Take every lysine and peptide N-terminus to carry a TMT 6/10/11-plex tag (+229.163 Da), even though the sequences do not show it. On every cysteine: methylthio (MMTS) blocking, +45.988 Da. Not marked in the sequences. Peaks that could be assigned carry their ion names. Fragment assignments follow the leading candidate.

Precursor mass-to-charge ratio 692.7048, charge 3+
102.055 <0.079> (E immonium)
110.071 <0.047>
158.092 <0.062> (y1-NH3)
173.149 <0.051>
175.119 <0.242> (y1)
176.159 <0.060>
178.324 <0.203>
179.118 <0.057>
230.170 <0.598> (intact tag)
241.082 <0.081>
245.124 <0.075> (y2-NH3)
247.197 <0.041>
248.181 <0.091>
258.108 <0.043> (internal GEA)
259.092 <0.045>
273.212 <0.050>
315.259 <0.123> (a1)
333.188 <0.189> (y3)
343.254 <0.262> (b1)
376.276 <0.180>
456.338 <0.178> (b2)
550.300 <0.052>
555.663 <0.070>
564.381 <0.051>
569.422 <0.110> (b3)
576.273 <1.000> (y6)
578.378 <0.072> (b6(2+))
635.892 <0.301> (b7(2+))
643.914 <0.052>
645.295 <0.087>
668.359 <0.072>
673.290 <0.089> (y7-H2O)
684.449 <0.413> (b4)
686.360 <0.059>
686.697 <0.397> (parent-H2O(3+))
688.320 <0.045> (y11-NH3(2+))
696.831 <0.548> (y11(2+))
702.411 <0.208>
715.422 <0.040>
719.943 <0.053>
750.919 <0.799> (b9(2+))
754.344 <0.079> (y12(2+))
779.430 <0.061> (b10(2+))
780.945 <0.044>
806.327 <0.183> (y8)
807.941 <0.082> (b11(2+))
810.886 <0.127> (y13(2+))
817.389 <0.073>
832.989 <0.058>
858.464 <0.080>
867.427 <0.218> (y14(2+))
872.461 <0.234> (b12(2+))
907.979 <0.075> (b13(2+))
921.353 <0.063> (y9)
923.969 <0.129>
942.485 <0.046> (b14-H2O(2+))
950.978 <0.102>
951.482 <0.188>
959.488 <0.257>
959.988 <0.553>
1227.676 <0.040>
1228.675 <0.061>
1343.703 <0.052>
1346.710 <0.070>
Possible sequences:
1) LLLDNKDDN[+0.9840]GGEASR: 98%
Modifications: deamidation on N9
Molecular formula: C81[13C]8H148N22[15N]2O32
Calculated mass: 2075.0901 Da
Matched intensity: 67%
Backbone bonds with an ion: 12 of 14
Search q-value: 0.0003
Source protein: E3 ubiquitin-protein ligase RNF123 (Rnf123, Q5XPI3)
Residues: 510-524
Protein's organism: Mus musculus
Measured neutral mass: 2075.093 Da
Order taken from the database: N5-K6, D8-N9

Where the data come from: The sample was prepared from Mus musculus. Sample details: strain: C57BL/6J; material: quadriceps muscle; extract: TiO2 phosphopeptide enrichment (acetyl-lysine flow-through); sex: male; mixed groups: young, aged, aged + Corylin, pooled reference. Proteolysis was carried out with trypsin. Source instrument: Orbitrap Fusion Lumos.